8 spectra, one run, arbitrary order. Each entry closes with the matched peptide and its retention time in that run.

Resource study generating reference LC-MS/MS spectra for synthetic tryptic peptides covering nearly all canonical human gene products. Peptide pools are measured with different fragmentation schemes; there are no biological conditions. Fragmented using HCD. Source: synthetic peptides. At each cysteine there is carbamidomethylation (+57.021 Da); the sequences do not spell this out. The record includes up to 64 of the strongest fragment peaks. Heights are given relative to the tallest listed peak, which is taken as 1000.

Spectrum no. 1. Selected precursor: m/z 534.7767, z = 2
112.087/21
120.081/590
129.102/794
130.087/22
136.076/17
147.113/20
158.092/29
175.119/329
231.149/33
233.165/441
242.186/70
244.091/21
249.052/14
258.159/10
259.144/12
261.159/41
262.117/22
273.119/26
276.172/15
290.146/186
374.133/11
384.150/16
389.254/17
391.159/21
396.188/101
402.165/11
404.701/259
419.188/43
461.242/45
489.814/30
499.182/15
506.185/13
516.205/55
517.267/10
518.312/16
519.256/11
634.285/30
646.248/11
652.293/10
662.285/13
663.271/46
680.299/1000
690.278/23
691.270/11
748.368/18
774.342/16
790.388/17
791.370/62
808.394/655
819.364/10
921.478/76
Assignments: 112.09 -> immonium R-NH3, 120.08 -> immonium F, 158.09 -> y1-NH3, 175.12 -> y1, 233.17 -> a2, 242.19 -> int(LK), 244.09 -> int(NE), 261.16 -> b2, 262.12 -> int(FN), 273.12 -> y2-NH3, 276.17 -> int(KF), 290.15 -> y2, 389.25 -> b3, 391.16 -> int(FNE), 396.19 -> y6-NH3^2, 402.17 -> y3-NH3, 404.70 -> y6^2, 419.19 -> y3, 461.24 -> y7^2, 506.19 -> int(FNED), 516.21 -> y4-NH3, 518.31 -> b4-H2O, 519.26 -> int(KFNE), 662.29 -> y5-H2O, 663.27 -> y5-NH3, 680.30 -> y5, 790.39 -> y6-H2O, 791.37 -> y6-NH3, 808.39 -> y6, 921.48 -> y7
Sequences that fit:
1) FLKFNEDR - secure, 99%
tR = 28.2 min

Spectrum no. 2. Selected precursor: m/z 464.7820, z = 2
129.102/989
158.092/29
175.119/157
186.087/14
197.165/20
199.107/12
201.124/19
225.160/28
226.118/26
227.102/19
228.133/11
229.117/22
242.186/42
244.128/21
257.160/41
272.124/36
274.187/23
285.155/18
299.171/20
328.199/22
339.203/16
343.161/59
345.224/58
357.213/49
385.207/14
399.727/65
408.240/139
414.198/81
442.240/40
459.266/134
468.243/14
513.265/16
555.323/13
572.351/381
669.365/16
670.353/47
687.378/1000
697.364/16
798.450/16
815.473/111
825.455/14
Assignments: 158.09 -> y1-NH3, 175.12 -> y1, 186.09 -> int(NA), 201.12 -> int(DL-CO), 225.16 -> b2-NH3, 228.13 -> int(LN), 229.12 -> int(DL), 242.19 -> b2, 244.13 -> int(KD), 257.16 -> y2-NH3, 274.19 -> y2, 285.16 -> int(NAV), 299.17 -> int(LNA), 328.20 -> y3-NH3, 339.20 -> b3-H2O, 343.16 -> int(DLN), 345.22 -> y3, 357.21 -> b3, 399.73 -> y7-NH3^2, 408.24 -> y7^2, 414.20 -> int(DLNA), 442.24 -> y4-NH3, 459.27 -> y4, 555.32 -> y5-NH3, 572.35 -> y5, 669.37 -> y6-H2O, 670.35 -> y6-NH3, 687.38 -> y6, 798.45 -> y7-NH3, 815.47 -> y7
Sequences that fit:
1) LKDLNAVR - secure, 99%
tR = 19.8 min

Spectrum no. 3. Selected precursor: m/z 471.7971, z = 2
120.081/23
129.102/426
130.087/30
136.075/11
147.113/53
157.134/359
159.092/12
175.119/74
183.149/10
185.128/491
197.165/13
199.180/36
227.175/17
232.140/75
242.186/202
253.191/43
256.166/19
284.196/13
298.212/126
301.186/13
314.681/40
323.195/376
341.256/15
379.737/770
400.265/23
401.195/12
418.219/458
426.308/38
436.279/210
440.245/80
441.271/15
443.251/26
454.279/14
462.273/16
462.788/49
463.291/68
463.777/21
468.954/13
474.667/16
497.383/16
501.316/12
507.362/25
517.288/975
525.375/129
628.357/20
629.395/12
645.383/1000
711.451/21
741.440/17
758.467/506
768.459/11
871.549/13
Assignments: 157.13 -> a2, 159.09 -> immonium W, 175.12 -> y1, 185.13 -> b2, 199.18 -> int(LI-CO), 227.18 -> int(LI), 232.14 -> y2, 242.19 -> int(IK), 298.21 -> b3, 314.68 -> y5-NH3^2, 323.20 -> y5^2, 341.26 -> int(IKV), 379.74 -> y6^2, 401.20 -> y3-NH3, 418.22 -> y3, 426.31 -> b4, 436.28 -> y7^2, 462.79 -> precursor-H2O^2, 497.38 -> a5, 507.36 -> b5-H2O, 517.29 -> y4, 525.38 -> b5, 628.36 -> y5-NH3, 645.38 -> y5, 711.45 -> b6, 741.44 -> y6-NH3, 758.47 -> y6, 871.55 -> y7
Sequences that fit:
1) ALIKVWGR - secure, 99%
tR = 34.1 min

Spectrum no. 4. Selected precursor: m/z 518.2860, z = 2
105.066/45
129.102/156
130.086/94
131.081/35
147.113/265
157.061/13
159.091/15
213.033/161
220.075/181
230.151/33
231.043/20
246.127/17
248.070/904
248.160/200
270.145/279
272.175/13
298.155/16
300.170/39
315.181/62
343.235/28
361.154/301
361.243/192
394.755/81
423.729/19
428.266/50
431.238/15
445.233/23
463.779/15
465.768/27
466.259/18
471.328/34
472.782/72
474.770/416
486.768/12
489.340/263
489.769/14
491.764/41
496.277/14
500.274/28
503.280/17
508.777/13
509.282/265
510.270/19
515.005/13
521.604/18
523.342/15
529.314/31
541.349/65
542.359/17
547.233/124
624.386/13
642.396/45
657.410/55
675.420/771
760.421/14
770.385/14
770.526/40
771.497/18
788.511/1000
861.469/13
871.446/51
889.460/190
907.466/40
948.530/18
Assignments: 129.10 -> y1-H2O, 130.09 -> y1-NH3, 147.11 -> y1, 159.09 -> immonium W, 220.08 -> a2, 230.15 -> y2-H2O, 248.07 -> b2, 248.16 -> y2, 272.18 -> int(LW-CO), 300.17 -> int(LW), 315.18 -> int(WK), 343.24 -> y3-H2O, 361.15 -> b3, 361.24 -> y3, 394.76 -> y6^2, 428.27 -> int(LWK), 445.23 -> b7^2, 465.77 -> y7-H2O^2, 466.26 -> y7-NH3^2, 471.33 -> y4-H2O, 474.77 -> y7^2, 489.34 -> y4, 509.28 -> precursor-H2O^2, 529.31 -> int(WKLT), 541.35 -> int(LWKL), 547.23 -> b4, 657.41 -> y5-H2O, 675.42 -> y5, 861.47 -> a7, 871.45 -> b7-H2O, 889.46 -> b7, 948.53 -> y7
Sequences that fit:
1) SCLWKLTK - secure, 99%
tR = 31.8 min

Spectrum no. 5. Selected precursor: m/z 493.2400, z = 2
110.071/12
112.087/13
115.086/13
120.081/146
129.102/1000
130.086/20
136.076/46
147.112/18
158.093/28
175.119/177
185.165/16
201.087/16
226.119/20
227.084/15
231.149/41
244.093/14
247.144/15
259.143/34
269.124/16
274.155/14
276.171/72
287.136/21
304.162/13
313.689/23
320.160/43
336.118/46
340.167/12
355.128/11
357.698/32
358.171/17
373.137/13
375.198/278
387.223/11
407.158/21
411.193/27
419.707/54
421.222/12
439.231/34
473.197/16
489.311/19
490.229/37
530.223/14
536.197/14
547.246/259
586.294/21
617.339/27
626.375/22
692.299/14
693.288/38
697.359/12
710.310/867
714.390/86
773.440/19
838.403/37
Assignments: 112.09 -> immonium R-NH3, 120.08 -> immonium F, 136.08 -> immonium Y, 158.09 -> y1-NH3, 175.12 -> y1, 201.09 -> int(AE), 244.09 -> int(GDA), 259.14 -> b2-NH3, 276.17 -> b2, 287.14 -> y2-NH3, 304.16 -> y2, 336.12 -> int(YGD), 358.17 -> y3-NH3, 373.14 -> int(GDAE), 375.20 -> y3, 407.16 -> int(YGDA), 411.19 -> y7-NH3^2, 419.71 -> y7^2, 421.22 -> b3-H2O, 439.23 -> b3, 473.20 -> y4-NH3, 490.23 -> y4, 530.22 -> y5-NH3, 547.25 -> y5, 692.30 -> y6-H2O, 693.29 -> y6-NH3, 710.31 -> y6, 838.40 -> y7
Sequences that fit:
1) FKYGDAER - secure, 99%
tR = 17.7 min

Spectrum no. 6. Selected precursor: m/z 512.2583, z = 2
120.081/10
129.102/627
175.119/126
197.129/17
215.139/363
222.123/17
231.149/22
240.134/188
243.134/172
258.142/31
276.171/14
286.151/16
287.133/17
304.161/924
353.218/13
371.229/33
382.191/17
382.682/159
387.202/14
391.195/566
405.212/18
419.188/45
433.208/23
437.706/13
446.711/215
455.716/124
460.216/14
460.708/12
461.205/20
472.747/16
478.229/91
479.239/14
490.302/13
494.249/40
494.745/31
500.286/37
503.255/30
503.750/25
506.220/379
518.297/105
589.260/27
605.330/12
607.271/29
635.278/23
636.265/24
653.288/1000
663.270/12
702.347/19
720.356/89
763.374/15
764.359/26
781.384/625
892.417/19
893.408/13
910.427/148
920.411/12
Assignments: 120.08 -> immonium F, 175.12 -> y1, 215.14 -> a2, 240.13 -> int(EK-H2O), 243.13 -> b2, 258.14 -> int(EK), 276.17 -> int(KF), 286.15 -> y2-H2O, 287.13 -> y2-NH3, 304.16 -> y2, 353.22 -> b3-H2O, 371.23 -> b3, 382.19 -> y6-H2O^2, 382.68 -> y6-NH3^2, 387.20 -> int(EKF-H2O), 391.20 -> y6^2, 405.21 -> int(EKF), 419.19 -> y3, 446.71 -> y7-H2O^2, 455.72 -> y7^2, 478.23 -> int(KFSD), 490.30 -> a4, 500.29 -> b4-H2O, 503.26 -> precursor-H2O^2, 503.75 -> precursor-NH3^2, 506.22 -> y4, 518.30 -> b4, 605.33 -> b5, 635.28 -> y5-H2O, 636.27 -> y5-NH3, 653.29 -> y5, 702.35 -> b6-H2O, 720.36 -> b6, 763.37 -> y6-H2O, 764.36 -> y6-NH3, 781.38 -> y6, 892.42 -> y7-H2O, 910.43 -> y7
Sequences that fit:
1) LEKFSDER - secure, 99%
tR = 17.7 min

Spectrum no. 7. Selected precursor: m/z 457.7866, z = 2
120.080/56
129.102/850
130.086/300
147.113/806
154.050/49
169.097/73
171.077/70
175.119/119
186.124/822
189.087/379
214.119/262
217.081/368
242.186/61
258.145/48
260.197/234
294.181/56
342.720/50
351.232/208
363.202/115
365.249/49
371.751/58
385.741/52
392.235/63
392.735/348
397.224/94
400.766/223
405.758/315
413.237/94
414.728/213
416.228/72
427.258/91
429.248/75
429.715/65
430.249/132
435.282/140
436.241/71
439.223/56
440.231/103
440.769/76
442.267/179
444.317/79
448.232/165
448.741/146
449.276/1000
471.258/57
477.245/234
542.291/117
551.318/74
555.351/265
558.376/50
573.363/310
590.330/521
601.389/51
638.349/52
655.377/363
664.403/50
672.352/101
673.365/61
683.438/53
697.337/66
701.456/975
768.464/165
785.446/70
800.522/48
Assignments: 129.10 -> y1-H2O, 130.09 -> y1-NH3, 147.11 -> y1, 186.12 -> a2, 214.12 -> b2, 242.19 -> y2-H2O, 258.15 -> int(KE), 260.20 -> y2, 342.72 -> y6-NH3^2, 351.23 -> y6^2, 400.77 -> y7^2, 427.26 -> int(EALI), 442.27 -> int(KEAL), 444.32 -> y4, 449.28 -> precursor-NH3^2, 471.26 -> b4, 542.29 -> b5, 555.35 -> y5-H2O, 573.36 -> y5, 638.35 -> b6-NH3, 655.38 -> b6, 683.44 -> y6-H2O, 701.46 -> y6, 768.46 -> b7, 800.52 -> y7
Sequences that fit:
1) NVKEALIK - secure, 99%
tR = 21.9 min

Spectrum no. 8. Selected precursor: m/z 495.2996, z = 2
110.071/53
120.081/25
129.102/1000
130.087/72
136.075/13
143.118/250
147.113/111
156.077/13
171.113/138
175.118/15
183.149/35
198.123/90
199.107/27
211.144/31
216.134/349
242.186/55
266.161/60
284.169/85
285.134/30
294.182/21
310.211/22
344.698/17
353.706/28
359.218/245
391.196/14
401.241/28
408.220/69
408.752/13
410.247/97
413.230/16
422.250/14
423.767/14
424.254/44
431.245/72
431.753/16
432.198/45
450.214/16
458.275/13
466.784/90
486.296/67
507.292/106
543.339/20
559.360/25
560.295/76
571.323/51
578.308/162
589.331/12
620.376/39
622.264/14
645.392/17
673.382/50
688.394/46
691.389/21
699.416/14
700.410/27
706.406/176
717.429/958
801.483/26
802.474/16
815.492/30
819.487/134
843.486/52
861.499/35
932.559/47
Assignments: 110.07 -> immonium H, 120.08 -> immonium F, 129.10 -> y1-H2O, 130.09 -> y1-NH3, 143.12 -> a2, 147.11 -> y1, 171.11 -> b2, 266.16 -> y2-H2O, 284.17 -> y2, 353.71 -> y5^2, 410.25 -> y6^2, 413.23 -> y3-H2O, 422.25 -> b7^2, 431.25 -> y3, 458.28 -> y7-NH3^2, 466.78 -> y7^2, 486.30 -> precursor-H2O^2, 559.36 -> b5, 560.30 -> y4-H2O, 578.31 -> y4, 706.41 -> y5, 815.49 -> a7, 819.49 -> y6, 843.49 -> b7
Sequences that fit:
1) GILKFFHK - secure, 99%
tR = 33.8 min